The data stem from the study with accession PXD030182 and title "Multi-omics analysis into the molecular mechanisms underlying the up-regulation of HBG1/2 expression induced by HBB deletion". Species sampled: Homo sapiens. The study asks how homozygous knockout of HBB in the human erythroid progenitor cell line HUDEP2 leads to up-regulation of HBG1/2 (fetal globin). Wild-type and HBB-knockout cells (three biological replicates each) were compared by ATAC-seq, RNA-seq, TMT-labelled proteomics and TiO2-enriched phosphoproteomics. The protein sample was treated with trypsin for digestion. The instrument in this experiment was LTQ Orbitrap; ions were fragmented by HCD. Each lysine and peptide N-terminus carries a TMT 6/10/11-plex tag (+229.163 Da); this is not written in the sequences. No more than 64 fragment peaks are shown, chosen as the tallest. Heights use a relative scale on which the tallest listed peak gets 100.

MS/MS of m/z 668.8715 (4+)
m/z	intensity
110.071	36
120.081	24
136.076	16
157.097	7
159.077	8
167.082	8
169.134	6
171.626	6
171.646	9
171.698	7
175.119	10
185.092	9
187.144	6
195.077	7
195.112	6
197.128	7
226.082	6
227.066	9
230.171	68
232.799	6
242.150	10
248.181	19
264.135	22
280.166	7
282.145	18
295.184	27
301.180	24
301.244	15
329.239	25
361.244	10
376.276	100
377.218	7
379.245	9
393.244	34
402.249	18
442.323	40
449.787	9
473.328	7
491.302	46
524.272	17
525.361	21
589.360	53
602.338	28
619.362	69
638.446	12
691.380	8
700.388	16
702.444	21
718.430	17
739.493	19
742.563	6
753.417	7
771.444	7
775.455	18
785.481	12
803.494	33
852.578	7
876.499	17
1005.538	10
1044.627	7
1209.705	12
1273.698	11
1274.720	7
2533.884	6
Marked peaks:
376.276,y1 +K
491.302,y2 +D
619.362,y3 +Q
718.430,y4 +V
775.455,y5 +G
876.499,y6 +T
1005.538,y7 +E
700.388,y11(2+)
329.239,b1 +V
442.323,b2 +L
589.360,b3 +M[Oxidation]
702.444,b4 +L
803.494,b5 +T
1044.627,b7 +LQ
1273.698,b9 +ND
602.338,y3-17
301.180,y3-18(2+)
691.380,y11-18(2+)
525.361,b3-64
638.446,b4-64
739.493,b5-64
785.481,b5-18
852.578,b6-64
1209.705,b9-64
301.244,a1
157.097,int(GV)
159.077,int(TG)
167.082,int(PS-18)
185.092,int(PS)
195.112,int(PP)
242.150,int(LQ)
264.135,int(PPS-18)
282.145,int(PPS)
524.272,int(PPSLE)
230.171,whole tag
Suggested sequence: VLM[Oxidation]LTLQNDPPSLETGVQDK
Conf.: confident
Calculated mass: 2671.4508 Da; Mass error: +2.3 ppm; Intensity explained: 71%; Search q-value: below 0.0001; From protein: Serine/threonine-protein kinase OSR1 (OXSR1, O95747); Position in protein: 235-254; Taxon: Homo sapiens; Observed mass: 2671.457 Da